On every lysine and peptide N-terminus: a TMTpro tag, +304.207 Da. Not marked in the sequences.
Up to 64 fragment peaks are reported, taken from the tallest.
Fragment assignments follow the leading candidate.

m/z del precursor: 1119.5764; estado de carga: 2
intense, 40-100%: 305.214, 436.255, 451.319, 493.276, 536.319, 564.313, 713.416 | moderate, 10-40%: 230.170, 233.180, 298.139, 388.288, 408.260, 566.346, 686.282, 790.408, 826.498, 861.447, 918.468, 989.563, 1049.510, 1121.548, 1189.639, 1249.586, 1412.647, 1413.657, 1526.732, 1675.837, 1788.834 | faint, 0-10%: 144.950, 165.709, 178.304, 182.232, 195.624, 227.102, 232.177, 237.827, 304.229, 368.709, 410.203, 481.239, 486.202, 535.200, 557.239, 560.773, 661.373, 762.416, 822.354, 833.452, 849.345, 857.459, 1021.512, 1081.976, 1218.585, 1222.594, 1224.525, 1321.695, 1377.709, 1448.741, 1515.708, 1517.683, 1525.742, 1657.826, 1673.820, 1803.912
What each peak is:
* 227.102 = int PE
* 298.139 = int APE
* 305.214 = tag ion
* 408.260 = a1
* 436.255 = b1
* 451.319 = y1
* 486.202 = int PEAGM
* 493.276 = b2
* 536.319 = a3
* 557.239 = int PEAGMA
* 564.313 = b3
* 566.346 = y2
* 713.416 = y3
* 762.416 = a5
* 790.408 = b5
* 826.498 = y4
* 833.452 = a6
* 861.447 = b6
* 918.468 = b7
* 989.563 = y5
* 1021.512 = a8
* 1049.510 = b8
* 1189.639 = y7
* 1249.586 = b10
* 1377.709 = y9
* 1412.647 = b11
* 1448.741 = y10
* 1525.742 = b12
Possible identities:
#1 MGAPEAGMAEYLFDK	99%
Mods: only the fixed ones
Formula: C88[13C]14H158N18[15N]4O29S2
Theoretical neutral mass: 2237.1358 Da
Precursor error: +1.1 ppm
Protein: Ferritin heavy chain (Fth1, P09528)
Organism: Mus musculus
Order not shown by the fragments: P4-E5, A9-E10

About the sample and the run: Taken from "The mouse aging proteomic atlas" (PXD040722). Organism: Mus musculus. Recorded for this sample: strain: C57BL/6J; genotype: wild type; mixed in run: ages 6, 15, 24 and 30 months. The sample was digested using trypsin. Recorded on Orbitrap Fusion Lumos.